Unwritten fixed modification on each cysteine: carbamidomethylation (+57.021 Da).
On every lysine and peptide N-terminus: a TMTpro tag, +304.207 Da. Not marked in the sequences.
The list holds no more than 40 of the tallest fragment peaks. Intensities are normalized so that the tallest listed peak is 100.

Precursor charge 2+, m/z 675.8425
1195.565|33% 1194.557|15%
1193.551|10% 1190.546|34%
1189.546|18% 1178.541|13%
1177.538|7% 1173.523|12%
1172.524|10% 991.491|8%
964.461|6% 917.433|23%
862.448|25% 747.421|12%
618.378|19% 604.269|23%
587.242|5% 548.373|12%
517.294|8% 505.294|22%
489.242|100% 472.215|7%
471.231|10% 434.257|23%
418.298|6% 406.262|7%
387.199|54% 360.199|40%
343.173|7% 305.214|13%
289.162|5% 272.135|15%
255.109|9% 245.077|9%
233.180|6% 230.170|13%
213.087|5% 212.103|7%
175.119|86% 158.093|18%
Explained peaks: 175.119 (y1 +R), 289.162 (y2 +N), 360.199 (y3 +A), 489.242 (y4 +E), 604.269 (y5 +D), 917.433 (y8 +ALE), 434.257 (b1 +E), 505.294 (b2 +A), 618.378 (b3 +L), 747.421 (b4 +E), 862.448 (b5 +D), 991.491 (b6 +E), 158.093 (y1-17), 272.135 (y2-17), 343.173 (y3-17), 471.231 (y4-18), 472.215 (y4-17), 587.242 (y5-17), 406.262 (a1), 245.077 (int ED), 305.214 (cleaved tag)
Ranking:
- EALEDEANR: 99%
Intensity explained: 63%; Bonds covered: 8 of 8; Organism: Rattus norvegicus

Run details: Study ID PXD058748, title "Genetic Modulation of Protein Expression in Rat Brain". The sample material stems from Rattus norvegicus. Sample conditions: material: whole brain. Digestion: trypsin. Note that the data were acquired on Orbitrap Fusion with HCD fragmentation.